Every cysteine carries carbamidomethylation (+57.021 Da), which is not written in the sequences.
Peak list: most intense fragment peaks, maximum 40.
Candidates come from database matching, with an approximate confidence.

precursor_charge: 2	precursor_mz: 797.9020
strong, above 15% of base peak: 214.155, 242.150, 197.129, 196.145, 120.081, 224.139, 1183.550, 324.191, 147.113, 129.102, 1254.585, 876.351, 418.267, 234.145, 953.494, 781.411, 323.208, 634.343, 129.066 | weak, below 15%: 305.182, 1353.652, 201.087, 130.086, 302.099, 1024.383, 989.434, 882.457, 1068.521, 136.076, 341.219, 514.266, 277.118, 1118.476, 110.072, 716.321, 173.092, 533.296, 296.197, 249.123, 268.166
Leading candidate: QIVAN(deam)DATFTDLASK
Match probability: 99%
Next best: nothing close
Modifications: deamidation on N5; Chemical formula: C69H111N17O26; Monoisotopic mass: 1593.7886 Da; Bond coverage: 13 of 14; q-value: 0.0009; From protein: Peptidyl-prolyl cis-trans isomerase (LOC118278058, A0A2H1V2T2); Protein positions: 89-103; Stretches of unproven order: Q1-I2
Fragment assignments: {"y(1)": 147.113, "y(2)": 234.145, "y(3)": 305.182, "y(4)": 418.267, "y(5)": 533.296, "y(6)": 634.343, "y(7)": 781.411, "y(8)": 882.457, "y(9)": 953.494, "y(10)": 1068.521, "y(11)": 1183.550, "y(12)": 1254.585, "y(13)": 1353.652, "b(2)": 242.150, "b(3)": 341.219, "y(1)-H2O": 129.102, "y(1)-NH3": 130.086, "b(2)-H2O": 224.139, "b(3)-H2O": 323.208, "b(3)-NH3": 324.191, "a(2)": 214.155, "internal AT": 173.092, "internal TF": 249.123, "internal AN(deam)D": 302.099, "Imm-F": 120.081}

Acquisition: Species listed for the study: Spodoptera frugiperda and Trichoplusia ni. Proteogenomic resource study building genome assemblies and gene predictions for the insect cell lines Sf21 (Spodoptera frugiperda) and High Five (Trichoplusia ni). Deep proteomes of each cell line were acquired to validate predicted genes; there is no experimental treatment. Recorded for this sample: strain: Sf21; material: cells; extract: tryptic peptides, high pH reversed-phase prefractionated; method: MaxQuant Andromeda peak list, HCD FTMS. Proteolysis was carried out with trypsin. Fragment m/z values are singly charged equivalents where a charge could be assigned, and as recorded otherwise.